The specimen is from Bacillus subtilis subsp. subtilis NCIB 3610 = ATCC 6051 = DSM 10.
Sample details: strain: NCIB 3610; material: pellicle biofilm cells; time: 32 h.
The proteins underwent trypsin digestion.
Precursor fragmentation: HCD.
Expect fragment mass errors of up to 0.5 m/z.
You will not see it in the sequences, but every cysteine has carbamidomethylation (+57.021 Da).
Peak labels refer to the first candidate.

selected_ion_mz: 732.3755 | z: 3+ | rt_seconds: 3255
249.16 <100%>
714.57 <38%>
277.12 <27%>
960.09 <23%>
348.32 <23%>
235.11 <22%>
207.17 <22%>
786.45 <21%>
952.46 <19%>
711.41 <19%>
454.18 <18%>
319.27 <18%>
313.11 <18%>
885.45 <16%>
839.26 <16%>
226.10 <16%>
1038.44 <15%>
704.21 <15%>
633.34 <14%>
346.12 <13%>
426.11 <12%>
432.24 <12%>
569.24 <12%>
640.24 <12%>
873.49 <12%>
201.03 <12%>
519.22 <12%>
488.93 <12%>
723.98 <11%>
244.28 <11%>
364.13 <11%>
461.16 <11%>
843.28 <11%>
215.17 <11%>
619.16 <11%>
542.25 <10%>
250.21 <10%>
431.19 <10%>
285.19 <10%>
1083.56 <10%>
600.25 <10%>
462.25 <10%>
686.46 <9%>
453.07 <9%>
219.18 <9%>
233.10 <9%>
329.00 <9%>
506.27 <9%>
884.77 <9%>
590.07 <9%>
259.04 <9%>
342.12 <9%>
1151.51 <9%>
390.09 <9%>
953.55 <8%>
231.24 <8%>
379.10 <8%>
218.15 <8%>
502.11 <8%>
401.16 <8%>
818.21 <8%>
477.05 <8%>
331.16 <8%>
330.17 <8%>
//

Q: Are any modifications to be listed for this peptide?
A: The answer is no.

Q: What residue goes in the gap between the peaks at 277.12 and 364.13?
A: The interval measures 87.01 and matches serine (S), residue mass 87.03.

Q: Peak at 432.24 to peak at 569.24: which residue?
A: Taking the difference yields 137.00, in agreement with histidine (H), residue mass 137.06.

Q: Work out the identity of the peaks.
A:
218.15,y2
319.27,y3
432.24,y4
569.24,y5
285.19,y5²⁺
640.24,y6
711.41,y7
839.26,y8
952.46,y9
477.05,y9²⁺
1083.56,y10
542.25,y10²⁺
786.45,y14²⁺
960.09,y17²⁺
277.12,b2
364.13,b3
201.03,y2-NH3
259.04,b2-H2O
346.12,b3-H2O
873.49,b15-H2O²⁺
249.16,a2
953.55,y9 13C

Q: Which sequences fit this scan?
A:
#1 YLSFLTEEEMLQAAHITAK (firm)

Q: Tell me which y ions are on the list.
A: y2, y3, y4, y5, y6, y7, y8, y9, y10, y14 and y17.

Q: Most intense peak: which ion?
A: The ion a2 gives the peak at m/z 249.16; it corresponds to the first 2 residues (YL), charge 1+, minus CO.

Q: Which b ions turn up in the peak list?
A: b2 and b3.

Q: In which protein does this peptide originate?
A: HTH-type transcriptional repressor MdtR (mdtR, O32181), residues 119 to 137.